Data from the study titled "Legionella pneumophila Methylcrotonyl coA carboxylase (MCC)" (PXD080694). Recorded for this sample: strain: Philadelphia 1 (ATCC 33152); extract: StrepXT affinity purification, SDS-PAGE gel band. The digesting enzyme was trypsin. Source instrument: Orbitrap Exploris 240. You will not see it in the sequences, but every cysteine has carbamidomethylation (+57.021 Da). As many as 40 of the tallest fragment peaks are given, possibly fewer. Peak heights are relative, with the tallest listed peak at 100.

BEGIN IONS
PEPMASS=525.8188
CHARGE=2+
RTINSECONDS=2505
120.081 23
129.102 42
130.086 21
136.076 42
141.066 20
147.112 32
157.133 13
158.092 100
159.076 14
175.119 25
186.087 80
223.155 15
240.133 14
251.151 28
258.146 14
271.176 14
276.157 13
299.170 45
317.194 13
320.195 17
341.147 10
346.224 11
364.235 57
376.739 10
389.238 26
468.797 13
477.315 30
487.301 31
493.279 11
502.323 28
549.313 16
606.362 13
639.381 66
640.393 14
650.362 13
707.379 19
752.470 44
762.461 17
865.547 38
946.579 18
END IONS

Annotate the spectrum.
147.112 -> y1 +K | 276.157 -> y2 +E | 389.238 -> y3 +L | 502.323 -> y4 +I | 639.381 -> y5 +H | 320.195 -> y5++ | 752.470 -> y6 +I | 376.739 -> y6++ | 865.547 -> y7 +L | 468.797 -> y8++ +A | 186.087 -> b2 +NA | 299.170 -> b3 +L | 549.313 -> b5 +IH | 129.102 -> y1-H2O | 130.086 -> y1-NH3 | 258.146 -> y2-H2O | 158.092 -> a2 | 271.176 -> a3 | 223.155 -> internal IH-CO | 251.151 -> internal IH | 364.235 -> internal LIH | 477.315 -> internal LIHI | 493.279 -> internal HILE

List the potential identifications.
NALIHILEK (confidence 99%)

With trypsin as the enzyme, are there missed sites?
Missed sites: 0.

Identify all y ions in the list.
y1, y2, y3, y4, y5, y6, y7 and y8.

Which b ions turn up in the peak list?
b2, b3 and b5.